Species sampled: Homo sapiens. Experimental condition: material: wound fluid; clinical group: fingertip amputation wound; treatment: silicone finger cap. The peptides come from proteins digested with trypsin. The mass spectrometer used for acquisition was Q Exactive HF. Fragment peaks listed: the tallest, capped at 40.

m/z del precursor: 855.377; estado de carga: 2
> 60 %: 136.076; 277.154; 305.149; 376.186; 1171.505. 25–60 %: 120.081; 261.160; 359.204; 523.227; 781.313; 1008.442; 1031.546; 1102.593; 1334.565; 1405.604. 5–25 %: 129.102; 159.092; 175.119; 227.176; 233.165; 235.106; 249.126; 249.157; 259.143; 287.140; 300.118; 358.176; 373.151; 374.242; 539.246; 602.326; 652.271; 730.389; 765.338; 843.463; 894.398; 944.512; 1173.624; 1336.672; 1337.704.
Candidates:
1) [+42.0106]-VYAYYNLEESC[+57.0215]TR [leaning]
Identified fragments: Imm-Y (136.076), y1 (175.119), int(YA) (235.106), y2-NH3 (259.143), a2 (277.154), b2-H2O (287.140), b2 (305.149), b3-H2O (358.176), b3 (376.186), y4 (523.227), b4 (539.246), y5 (652.271), y6 (781.313), y7 (894.398), y8 (1008.442), y9 (1171.505), y10 (1334.565), y11 (1405.604)